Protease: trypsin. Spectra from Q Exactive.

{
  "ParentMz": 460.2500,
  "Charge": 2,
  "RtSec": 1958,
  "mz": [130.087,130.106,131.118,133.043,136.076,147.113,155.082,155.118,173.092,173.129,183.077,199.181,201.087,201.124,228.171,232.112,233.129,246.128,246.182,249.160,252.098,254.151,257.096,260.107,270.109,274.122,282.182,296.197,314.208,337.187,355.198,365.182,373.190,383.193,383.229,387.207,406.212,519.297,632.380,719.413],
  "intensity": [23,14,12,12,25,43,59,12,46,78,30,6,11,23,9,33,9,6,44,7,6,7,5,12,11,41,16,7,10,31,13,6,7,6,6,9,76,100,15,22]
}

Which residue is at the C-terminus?
Lysine (K).

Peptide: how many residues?
The peptide has 8 residues.

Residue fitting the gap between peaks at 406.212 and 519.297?
It works out to 113.085, which fits leucine or isoleucine (L/I) (residue mass 113.084).

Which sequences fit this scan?
EASLLC[+57.0215]VK [very high]

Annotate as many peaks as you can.
130.087 = y1-NH3; 133.043 = C(cam) immonium; 147.113 = y1; 173.092 = a2; 173.129 = internal SL-CO; 183.077 = b2-H2O; 201.087 = b2; 201.124 = internal SL; 228.171 = y2-H2O; 232.112 = internal C[+57.0215]V-CO; 246.128 = internal LC[+57.0215]-CO; 246.182 = y2; 260.107 = internal C[+57.0215]V; 270.109 = b3-H2O; 274.122 = internal LC[+57.0215]; 296.197 = internal SLL-H2O; 314.208 = internal SLL; 373.190 = internal LC[+57.0215]V; 383.193 = b4-H2O; 387.207 = internal LLC[+57.0215]; 406.212 = y3; 519.297 = y4; 632.380 = y5; 719.413 = y6

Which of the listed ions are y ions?
y1, y2, y3, y4, y5 and y6.

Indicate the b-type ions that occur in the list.
b2.

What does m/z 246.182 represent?
At m/z 246.182: y2, corresponding to the last 2 residues (VK), charge 1+.

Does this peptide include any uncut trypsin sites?
No missed cleavages.